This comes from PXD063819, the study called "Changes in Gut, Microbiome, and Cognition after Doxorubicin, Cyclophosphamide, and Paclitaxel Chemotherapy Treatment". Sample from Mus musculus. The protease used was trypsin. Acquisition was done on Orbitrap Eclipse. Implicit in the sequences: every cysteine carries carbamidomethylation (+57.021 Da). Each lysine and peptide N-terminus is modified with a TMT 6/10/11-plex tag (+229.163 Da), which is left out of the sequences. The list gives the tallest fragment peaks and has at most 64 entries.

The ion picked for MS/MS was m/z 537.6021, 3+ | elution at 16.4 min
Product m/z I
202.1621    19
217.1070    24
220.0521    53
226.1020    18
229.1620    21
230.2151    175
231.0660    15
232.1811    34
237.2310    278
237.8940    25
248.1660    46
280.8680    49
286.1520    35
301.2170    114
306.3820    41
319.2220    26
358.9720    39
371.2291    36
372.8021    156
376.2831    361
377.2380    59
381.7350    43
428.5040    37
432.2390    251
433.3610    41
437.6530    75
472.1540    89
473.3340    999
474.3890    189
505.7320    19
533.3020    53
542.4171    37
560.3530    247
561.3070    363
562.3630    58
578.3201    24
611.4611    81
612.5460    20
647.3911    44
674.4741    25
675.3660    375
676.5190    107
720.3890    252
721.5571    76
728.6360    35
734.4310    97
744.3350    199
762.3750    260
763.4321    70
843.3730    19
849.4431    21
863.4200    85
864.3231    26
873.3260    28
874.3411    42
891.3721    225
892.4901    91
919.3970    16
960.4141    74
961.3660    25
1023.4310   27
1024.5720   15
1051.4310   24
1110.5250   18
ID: AMENSECSPK
Probability correct: 0.99
Other possibilities: none
Elemental formula: C60[13C]8H113N15[15N]2O23S2; Precursor error: -0.1 ppm; Share of listed intensity explained: 54%; Backbone bonds with an ion: 9 of 9; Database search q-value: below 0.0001; From protein: Colipase (Clps, Q9CQC2); Position in protein: 61-70; Measured neutral mass: 1609.784 Da; Residues whose order the peaks leave open: none
Ions assigned: 473.3340 y2 | 675.3660 b4 | 561.3070 b3 | 376.2831 y1 | 762.3750 b5 | 720.3890 y4 | 432.2390 b2 | 560.3530 y3 | 744.3350 b5-H2O | 301.2170 b1 | 533.3020 a3 | 1051.4310 b7 | 849.4431 y5